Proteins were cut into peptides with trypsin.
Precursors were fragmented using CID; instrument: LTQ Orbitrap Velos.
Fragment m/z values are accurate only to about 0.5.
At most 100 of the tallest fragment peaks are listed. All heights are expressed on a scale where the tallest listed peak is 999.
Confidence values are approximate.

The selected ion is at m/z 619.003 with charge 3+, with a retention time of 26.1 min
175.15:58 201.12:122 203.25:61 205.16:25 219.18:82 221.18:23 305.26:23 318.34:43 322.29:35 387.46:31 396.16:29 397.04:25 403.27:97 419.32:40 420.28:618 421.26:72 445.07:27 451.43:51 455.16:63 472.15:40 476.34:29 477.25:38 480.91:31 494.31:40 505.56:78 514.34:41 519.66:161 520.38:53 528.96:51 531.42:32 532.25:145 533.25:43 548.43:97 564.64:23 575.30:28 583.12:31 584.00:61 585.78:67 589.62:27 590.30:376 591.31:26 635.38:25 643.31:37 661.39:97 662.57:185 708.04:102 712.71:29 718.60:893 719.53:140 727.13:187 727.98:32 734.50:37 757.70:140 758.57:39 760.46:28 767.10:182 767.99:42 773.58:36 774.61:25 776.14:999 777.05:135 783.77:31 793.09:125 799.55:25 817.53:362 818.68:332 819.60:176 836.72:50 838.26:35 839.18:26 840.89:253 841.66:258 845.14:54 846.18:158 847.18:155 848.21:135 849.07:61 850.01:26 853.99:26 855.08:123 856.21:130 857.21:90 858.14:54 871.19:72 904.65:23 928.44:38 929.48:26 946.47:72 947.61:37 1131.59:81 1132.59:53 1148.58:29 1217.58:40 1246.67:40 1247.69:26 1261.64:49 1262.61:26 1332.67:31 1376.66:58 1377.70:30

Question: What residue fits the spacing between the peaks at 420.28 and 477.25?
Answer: Observed difference: 56.97. Matching residue: glycine (G). Residue mass: 57.02.

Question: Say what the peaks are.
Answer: {"y1": 175.15, "y3": 403.27, "y4": 532.25, "y5": 661.39, "y6": 760.46, "y7": 817.53, "y8": 946.47, "y10++": 718.60, "b1": 420.28, "b2": 477.25, "b4++": 519.66, "b5++": 548.43, "b7++": 662.57, "b8++": 727.13, "b10++": 840.89, "y4-H2O": 514.34, "b1 M+1": 421.26, "y4 M+1": 533.25, "y8 M+1": 947.61}

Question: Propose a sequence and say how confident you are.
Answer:
1. [iTRAQ8plex]-DGK[iTRAQ8plex]EGVEEIDR - 99%

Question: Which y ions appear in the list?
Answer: y1, y3, y4, y5, y6, y7, y8 and y10.

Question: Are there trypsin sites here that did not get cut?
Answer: 1, located after K3.

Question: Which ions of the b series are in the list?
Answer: b1, b2, b4, b5, b7, b8 and b10.

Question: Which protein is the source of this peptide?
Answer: Pre-mRNA-splicing factor 38B (Prpf38b, Q6AXY7, Rattus norvegicus), residues 243 to 253.